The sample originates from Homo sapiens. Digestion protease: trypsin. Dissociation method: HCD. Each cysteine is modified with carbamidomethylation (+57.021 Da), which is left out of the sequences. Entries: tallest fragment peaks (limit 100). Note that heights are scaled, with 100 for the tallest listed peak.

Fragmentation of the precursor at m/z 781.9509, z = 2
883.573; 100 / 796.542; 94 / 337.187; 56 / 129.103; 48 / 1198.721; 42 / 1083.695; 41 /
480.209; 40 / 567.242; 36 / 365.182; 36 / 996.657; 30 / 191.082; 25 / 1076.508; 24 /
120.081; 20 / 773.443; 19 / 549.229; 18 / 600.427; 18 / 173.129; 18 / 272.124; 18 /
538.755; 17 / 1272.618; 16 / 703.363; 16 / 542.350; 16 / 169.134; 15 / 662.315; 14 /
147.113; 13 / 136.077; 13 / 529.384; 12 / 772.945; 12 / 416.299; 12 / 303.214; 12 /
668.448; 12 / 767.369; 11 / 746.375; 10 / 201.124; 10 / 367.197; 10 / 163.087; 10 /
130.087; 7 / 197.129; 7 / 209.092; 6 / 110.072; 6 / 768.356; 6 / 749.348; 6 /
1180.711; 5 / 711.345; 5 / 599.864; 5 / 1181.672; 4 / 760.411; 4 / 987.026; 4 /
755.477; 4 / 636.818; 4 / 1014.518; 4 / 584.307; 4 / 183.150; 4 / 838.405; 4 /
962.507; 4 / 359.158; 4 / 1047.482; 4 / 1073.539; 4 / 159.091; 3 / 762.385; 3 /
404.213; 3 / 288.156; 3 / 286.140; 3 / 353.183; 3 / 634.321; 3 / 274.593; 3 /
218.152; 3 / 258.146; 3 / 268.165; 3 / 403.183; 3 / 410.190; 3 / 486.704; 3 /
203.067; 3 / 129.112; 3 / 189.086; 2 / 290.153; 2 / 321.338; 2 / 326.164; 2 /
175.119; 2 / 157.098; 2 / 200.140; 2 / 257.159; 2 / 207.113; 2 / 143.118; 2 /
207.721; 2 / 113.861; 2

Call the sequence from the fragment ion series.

The precursor ion at m/z 781.9509 carries charge 2+, so its neutral mass is 1561.887 Da.

y series from the C-terminal end, starting value H2O + H+ (19.018):
y1 147.113: +128.095 = K
y2 303.214: +156.101 = R
y3 416.299: +113.085 = L/I
y4 529.384: +113.085 = L/I
y5 600.427: +71.043 = A
y7 796.542: +196.115 = possibly P + V
y8 883.573: +87.031 = S
y9 996.657: +113.084 = L/I
y10 1083.695: +87.038 = S
y11 1198.721: +115.026 = D
Subtract the last y ion from the whole peptide (MH+): 364.17 = a stretch of undetermined residues

Start at 1.007 (a proton) and follow the b series from the N-terminus:
b2 209.092: +208.085 = possibly A + H
b(n) 365.182: +156.090 = possibly R, or G + V
b(n) 480.209: +115.027 = D
b(n) 567.242: +87.033 = S

Putting the steps together: <gap 208.085><gap 156.090>DSLS<gap 196.115>ALLRK. This is not a full sequence. Leu and Ile weigh the same, so both are written L.

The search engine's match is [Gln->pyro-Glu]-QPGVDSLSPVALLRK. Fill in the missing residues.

[Gln->pyro-Glu]-QP weighs 208.085, for the gap of 208.085.
GV weighs 156.090, for the gap of 156.090.
PV weighs 196.121, for the gap of 196.115.
Its calculated mass is 1561.883 Da, and the precursor gives 1561.887.

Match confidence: 0.99
What each peak is:
147.113  y1
303.214  y2
416.299  y3
529.384  y4
600.427  y5
796.542  y7
883.573  y8
996.657  y9
1083.695  y10
542.350  y10^2
1198.721  y11
599.864  y11^2
209.092  b2
365.182  b4
480.209  b5
567.242  b6
129.103  y1-H2O
130.087  y1-NH3
1180.711  y11-H2O
191.082  b2-H2O
549.229  b6-H2O
662.315  b7-H2O
749.348  b8-H2O
337.187  a4
772.945  prec-H2O^2
773.443  prec-NH3^2
157.098  int(GV)
169.134  int(PV-CO)
173.129  int(SL-CO)
197.129  int(PV)
201.124  int(SL)
203.067  int(DS)
268.165  int(PVA)
272.124  int(GVD)
288.156  int(SLS)
359.158  int(GVDS)
403.183  int(DSLS)